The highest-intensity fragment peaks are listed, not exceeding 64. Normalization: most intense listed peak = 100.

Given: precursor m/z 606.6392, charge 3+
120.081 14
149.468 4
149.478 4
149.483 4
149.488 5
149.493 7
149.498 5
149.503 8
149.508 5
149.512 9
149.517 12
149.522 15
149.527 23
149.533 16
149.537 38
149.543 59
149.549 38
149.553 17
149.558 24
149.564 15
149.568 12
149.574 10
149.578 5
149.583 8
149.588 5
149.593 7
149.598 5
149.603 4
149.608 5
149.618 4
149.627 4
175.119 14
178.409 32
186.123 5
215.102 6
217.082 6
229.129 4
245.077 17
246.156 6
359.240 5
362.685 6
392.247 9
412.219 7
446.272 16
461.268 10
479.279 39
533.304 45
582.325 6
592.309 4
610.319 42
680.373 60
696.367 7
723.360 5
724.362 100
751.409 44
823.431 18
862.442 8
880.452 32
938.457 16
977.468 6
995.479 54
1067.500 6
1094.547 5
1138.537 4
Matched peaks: 724.362 is b4, 680.373 is y6, 995.479 is y9, 533.304 is y5, 751.409 is y7, 610.319 is b3, 479.279 is b2, 880.452 is y8, 823.431 is b5, 245.077 is internal-DE, 938.457 is b6, 446.272 is y4, 175.119 is y1, 120.081 is imm(F), 461.268 is b2-H2O, 392.247 is b1, 862.442 is y8-H2O, 696.367 is a4, 582.325 is a3, 215.102 is internal-VD, 977.468 is y9-H2O, 217.082 is internal-DE-CO, 246.156 is y2, 1067.500 is b7, 1094.547 is y10, 359.240 is y3, 229.129 is y2-NH3, 592.309 is b3-H2O, 1138.537 is b8
Assignment: [TMTpro]-SSMNVDEAFSSLAR - 0.99
Calculated mass: 1816.8950 Da | Mass error: +0.4 ppm | From protein: Ras-related protein Rab-13 (RAB13, P51153) | Stretches of unproven order: none

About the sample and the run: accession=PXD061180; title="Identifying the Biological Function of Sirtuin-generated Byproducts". organism=Homo sapiens. Sample conditions: strain: HCT116; material: cell lysate; extract: soluble fraction after 48-58 °C heat gradient; multiplexed treatments: water control, O-acetyl-ADP-ribose, ADP-ribose, nicotinamide, NAD, AMP (1 mM each). Enzymatic digestion was performed using trypsin. Mass spectrometer: Orbitrap Fusion Lumos. Fragmentation method: HCD.